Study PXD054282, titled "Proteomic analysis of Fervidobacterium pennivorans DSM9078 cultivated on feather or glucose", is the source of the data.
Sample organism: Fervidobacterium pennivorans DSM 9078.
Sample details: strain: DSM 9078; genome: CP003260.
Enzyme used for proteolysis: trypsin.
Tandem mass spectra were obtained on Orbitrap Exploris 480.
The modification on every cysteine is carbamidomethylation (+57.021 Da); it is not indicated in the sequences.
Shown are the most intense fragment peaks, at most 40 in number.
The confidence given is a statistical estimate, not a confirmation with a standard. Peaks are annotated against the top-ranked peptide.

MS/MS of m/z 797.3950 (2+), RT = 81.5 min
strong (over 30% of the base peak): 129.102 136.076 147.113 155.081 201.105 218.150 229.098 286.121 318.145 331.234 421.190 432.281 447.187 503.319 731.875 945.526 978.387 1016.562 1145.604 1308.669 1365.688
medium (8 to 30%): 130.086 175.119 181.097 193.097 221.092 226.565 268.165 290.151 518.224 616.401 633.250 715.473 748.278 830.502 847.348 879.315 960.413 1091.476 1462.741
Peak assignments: 147.113 -> y1, 218.150 -> y2, 331.234 -> y3, 432.281 -> y4, 503.319 -> y5, 616.401 -> y6, 715.473 -> y7, 830.502 -> y8, 945.526 -> y9, 1016.562 -> y10, 1145.604 -> y11, 1308.669 -> y12, 1365.688 -> y13, 1462.741 -> y14, 731.875 -> y14(2+), 229.098 -> b2, 286.121 -> b3, 879.315 -> b8, 978.387 -> b9, 1091.476 -> b10, 129.102 -> y1-18, 130.086 -> y1-17, 201.105 -> a2, 155.081 -> PG internal, 193.097 -> GY-28 internal, 221.092 -> GY internal, 318.145 -> PGY internal, 447.187 -> PGYE internal, 518.224 -> PGYEA internal, 633.250 -> PGYEAD internal, 136.076 -> Y immonium
Peptide matches:
1) MPGYEADDVIATLAK | firm
Modified residues: none; Chemical formula: C70H112N16O24S; Error: -0.1 ppm; Share of listed intensity explained: 87%; Organism: Fervidobacterium pennivorans; Measured neutral mass: 1592.775 Da; Order taken from the database: none